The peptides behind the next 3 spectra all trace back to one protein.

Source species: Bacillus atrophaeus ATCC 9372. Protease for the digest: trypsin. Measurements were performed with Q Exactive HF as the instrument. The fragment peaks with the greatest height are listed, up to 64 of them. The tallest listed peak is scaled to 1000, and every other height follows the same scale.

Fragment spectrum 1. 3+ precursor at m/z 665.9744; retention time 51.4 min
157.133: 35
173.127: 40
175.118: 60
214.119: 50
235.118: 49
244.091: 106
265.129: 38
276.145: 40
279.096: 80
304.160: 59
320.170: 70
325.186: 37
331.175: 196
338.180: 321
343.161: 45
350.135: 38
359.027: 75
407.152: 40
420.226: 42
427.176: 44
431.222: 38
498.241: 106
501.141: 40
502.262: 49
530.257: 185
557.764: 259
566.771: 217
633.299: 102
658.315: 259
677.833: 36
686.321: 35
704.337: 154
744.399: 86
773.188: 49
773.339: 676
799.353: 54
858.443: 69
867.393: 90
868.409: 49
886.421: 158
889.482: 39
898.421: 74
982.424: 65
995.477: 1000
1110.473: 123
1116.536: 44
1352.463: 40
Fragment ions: 175.118 (y1 +R); 304.160 (y2 +E); 530.257 (y4 +PE); 658.315 (y6 +GA); 773.339 (y7 +D); 886.421 (y8 +I); 431.222 (b5); 502.262 (b6 +A); 633.299 (b7 +M); 704.337 (b8 +A); 867.393 (b9 +Y); 982.424 (b10 +D); 1110.473 (b11 +Q); 868.409 (y8-H2O); 686.321 (b8-H2O); 244.091 (int DGA); 350.135 (int AYD); 407.152 (int YDQ)
Likeliest peptide: SGKGTAMAYDQIDGAPEER
Est. probability: 99%

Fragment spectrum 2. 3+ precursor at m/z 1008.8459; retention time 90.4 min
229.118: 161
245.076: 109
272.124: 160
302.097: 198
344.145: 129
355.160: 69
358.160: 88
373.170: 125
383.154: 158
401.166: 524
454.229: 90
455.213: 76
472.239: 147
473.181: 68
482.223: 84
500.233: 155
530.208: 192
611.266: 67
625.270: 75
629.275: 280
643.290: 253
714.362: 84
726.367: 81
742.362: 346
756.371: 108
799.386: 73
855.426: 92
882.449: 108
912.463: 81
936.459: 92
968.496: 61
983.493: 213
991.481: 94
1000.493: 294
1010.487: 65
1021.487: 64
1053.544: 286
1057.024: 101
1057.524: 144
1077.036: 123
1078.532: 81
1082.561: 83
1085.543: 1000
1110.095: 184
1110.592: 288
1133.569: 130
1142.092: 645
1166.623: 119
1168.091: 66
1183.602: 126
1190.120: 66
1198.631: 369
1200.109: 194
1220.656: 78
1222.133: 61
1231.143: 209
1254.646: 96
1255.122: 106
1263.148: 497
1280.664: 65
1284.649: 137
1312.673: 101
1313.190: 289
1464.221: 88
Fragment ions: 726.367 (y5); 882.449 (y7 +GV); 983.493 (y8 +T); 1082.561 (y9 +V); 1183.602 (y10 +T); 1284.649 (y11 +T); 936.459 (y16^2); 1000.493 (y17^2 +Q); 1057.024 (y18^2 +L); 1085.543 (y19^2 +G); 1142.092 (y20^2 +I); 1198.631 (y21^2 +I); 1263.148 (y22^2 +E); 1312.673 (y23^2 +V); 272.124 (b3 +VGD); 401.166 (b4 +E); 500.233 (b5 +V); 629.275 (b6 +E); 742.362 (b7 +I); 912.463 (b9 +IG); 1220.656 (y11-CH4SO); 968.496 (y17-CH4SO^2); 991.481 (y17-H2O^2); 1053.544 (y19-CH4SO^2); 1077.036 (y19-NH3^2); 1133.569 (y20-NH3^2); 1166.623 (y21-CH4SO^2); 1190.120 (y21-NH3^2); 1231.143 (y22-CH4SO^2); 1254.646 (y22-NH3^2); 383.154 (b4-H2O); 482.223 (b5-H2O); 611.266 (b6-H2O); 373.170 (a4); 472.239 (a5); 714.362 (a7); 229.118 (int EV); 245.076 (int DE); 302.097 (int GDE); 344.145 (int DEV); 358.160 (int EVE); 1057.524 (y18^2 M+1)
Likeliest peptide: VGDEVEIIGLQEENSKTTVTGVEM[Oxidation]FRK
Est. probability: 99%

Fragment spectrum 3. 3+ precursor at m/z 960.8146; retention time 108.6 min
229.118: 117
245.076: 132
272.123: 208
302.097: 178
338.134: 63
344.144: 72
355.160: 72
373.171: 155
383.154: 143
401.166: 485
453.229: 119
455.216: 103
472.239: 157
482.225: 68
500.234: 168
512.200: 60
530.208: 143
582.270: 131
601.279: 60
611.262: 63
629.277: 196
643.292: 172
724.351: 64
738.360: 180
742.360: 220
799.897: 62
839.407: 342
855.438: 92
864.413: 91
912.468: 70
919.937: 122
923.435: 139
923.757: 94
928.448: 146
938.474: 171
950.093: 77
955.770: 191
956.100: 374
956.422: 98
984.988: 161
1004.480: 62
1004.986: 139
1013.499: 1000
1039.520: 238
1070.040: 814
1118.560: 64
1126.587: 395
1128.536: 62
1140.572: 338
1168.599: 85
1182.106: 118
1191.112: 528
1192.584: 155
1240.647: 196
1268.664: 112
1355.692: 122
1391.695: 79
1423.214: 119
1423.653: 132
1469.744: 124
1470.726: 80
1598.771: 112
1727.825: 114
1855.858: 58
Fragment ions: 453.229 (y3 +MFR); 582.270 (y4 +E); 738.360 (y6 +GV); 839.407 (y7 +T); 938.474 (y8 +V); 1039.520 (y9 +T); 1140.572 (y10 +T); 1268.664 (y11 +K); 1355.692 (y12 +S); 1469.744 (y13 +N); 1598.771 (y14 +E); 799.897 (y14^2); 1727.825 (y15 +E); 864.413 (y15^2); 928.448 (y16^2 +Q); 984.988 (y17^2 +L); 1013.499 (y18^2 +G); 1070.040 (y19^2 +I); 1126.587 (y20^2 +I); 1191.112 (y21^2 +E); 1240.647 (y22^2 +V); 272.123 (b3 +VGD); 401.166 (b4 +E); 500.234 (b5 +V); 629.277 (b6 +E); 742.360 (b7 +I); 855.438 (b8 +I); 912.468 (b9 +G); 919.937 (y16-NH3^2); 1004.986 (y18-NH3^2); 1182.106 (y21-H2O^2); 383.154 (b4-H2O); 482.225 (b5-H2O); 611.262 (b6-H2O); 724.351 (b7-H2O); 373.171 (a4); 472.239 (a5); 601.279 (a6); 229.118 (int EV); 245.076 (int DE); 302.097 (int GDE); 344.144 (int DEV)
Likeliest peptide: VGDEVEIIGLQEENSKTTVTGVEMFR
Est. probability: 99%

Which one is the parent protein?
Elongation factor Tu (tuf, A0ABN3ZL50).

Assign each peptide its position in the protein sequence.
SGKGTAMAYDQIDGAPEER (40-58), VGDEVEIIGLQEENSKTTVTGVEMFR (240-265), VGDEVEIIGLQEENSKTTVTGVEMFRK (240-266).

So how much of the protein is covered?
They account for 46 of the protein's 396 residues (12%).